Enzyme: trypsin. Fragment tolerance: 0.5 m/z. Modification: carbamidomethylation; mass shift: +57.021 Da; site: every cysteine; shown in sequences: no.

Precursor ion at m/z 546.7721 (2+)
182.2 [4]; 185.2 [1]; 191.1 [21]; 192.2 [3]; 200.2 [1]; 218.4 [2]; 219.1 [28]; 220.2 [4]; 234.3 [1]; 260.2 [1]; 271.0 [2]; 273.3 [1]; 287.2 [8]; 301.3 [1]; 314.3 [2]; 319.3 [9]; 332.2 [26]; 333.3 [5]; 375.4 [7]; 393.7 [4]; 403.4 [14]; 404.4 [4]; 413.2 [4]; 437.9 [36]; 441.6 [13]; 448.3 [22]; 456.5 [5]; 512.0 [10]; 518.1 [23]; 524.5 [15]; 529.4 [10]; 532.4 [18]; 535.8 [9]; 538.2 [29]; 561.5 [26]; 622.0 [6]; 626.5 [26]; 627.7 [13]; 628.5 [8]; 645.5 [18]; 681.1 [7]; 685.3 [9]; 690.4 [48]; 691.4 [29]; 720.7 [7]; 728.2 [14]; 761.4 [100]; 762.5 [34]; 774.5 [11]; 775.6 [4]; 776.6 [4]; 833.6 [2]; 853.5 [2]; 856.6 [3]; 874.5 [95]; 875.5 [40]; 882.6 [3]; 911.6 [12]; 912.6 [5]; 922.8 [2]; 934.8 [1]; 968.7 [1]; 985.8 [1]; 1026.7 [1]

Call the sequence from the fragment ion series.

Neutral precursor mass: 1091.530 Da, from m/z 546.7721 at charge 2+.

Stepping through the y ions from the C-terminus, beginning from water plus a proton (19.018):
y1 182.2: +163.2 = Y
y2 319.3: +137.1 = H
y3 448.3: +129.0 = E
y4 561.5: +113.2 = L/I
y5 690.4: +128.9 = E
y6 761.4: +71.0 = A
y7 874.5: +113.1 = L/I
Step from the last y ion to MH+: 218.0 = possibly A + F, or A + M(+15.99), or M + S (order not shown)

b ladder, read from the N-terminal end, beginning with a proton (1.007):
b2 219.1: +218.1 = possibly A + F, or A + M(+15.99), or M + S (order not shown)
b3 332.2: +113.1 = L/I
b4 403.4: +71.2 = A
b5 532.4: +129.0 = E
b6 645.5: +113.1 = L/I
b7 774.5: +129.0 = E
b8 911.6: +137.1 = H
What remains between the final b ion and the whole peptide (MH+, less water)? 162.9 = Y

So far the sequence reads [218.1 Da]LAELEHY, with masses in place of the unread parts. I and L are not distinguished.

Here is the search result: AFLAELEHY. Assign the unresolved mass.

AF weighs 218.106, for the gap of 218.1.
Peptide mass: 1091.529 Da (calculated).

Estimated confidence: 0.99
Peak assignments:
| m/z | ion |
|---|---|
| 182.2 | y1 |
| 191.1 | a2 |
| 219.1 | b2 |
| 314.3 | b3-H2O |
| 319.3 | y2 |
| 332.2 | b3 |
| 375.4 | a4 |
| 403.4 | b4 |
| 404.4 | b4 M+1 |
| 437.9 | y7++ |
| 448.3 | y3 |
| 532.4 | b5 |
| 538.2 | precursor-H2O++ |
| 561.5 | y4 |
| 645.5 | b6 |
| 690.4 | y5 |
| 761.4 | y6 |
| 762.5 | y6 M+1 |
| 774.5 | b7 |
| 775.6 | b7 M+1 |
| 856.6 | y7-H2O |
| 874.5 | y7 |
| 875.5 | y7 M+1 |
| 911.6 | b8 |
| 912.6 | b8 M+1 |